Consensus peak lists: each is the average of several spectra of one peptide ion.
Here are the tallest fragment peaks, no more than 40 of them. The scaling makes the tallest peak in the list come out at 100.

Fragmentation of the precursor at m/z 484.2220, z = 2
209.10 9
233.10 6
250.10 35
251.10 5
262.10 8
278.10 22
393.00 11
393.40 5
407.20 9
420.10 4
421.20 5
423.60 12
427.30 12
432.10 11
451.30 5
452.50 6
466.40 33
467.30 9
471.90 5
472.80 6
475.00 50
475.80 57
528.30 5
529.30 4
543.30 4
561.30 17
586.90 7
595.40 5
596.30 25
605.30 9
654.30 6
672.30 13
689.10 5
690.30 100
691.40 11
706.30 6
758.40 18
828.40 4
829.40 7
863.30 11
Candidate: NYEEAVDK - near certain
Chemical formula: C41H62N10O17 | Matched intensity: 51% | Bond coverage: 5 of 7 | Species: Schizosaccharomyces pombe
Annotated peaks: 262.10 y2 +DK, 432.10 y4 +AV, 561.30 y5 +E, 690.30 y6 +E, 427.30 y7(2+) +Y, 278.10 b2 +NY, 407.20 b3 +E, 706.30 b6 +EAV, 543.30 y5-H2O, 672.30 y6-H2O, 250.10 a2, 475.00 precursor-H2O(2+), 691.40 y6 13C

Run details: The sample material stems from Schizosaccharomyces pombe. Acquired with CID fragmentation. Expect fragment mass errors of up to 0.5 m/z.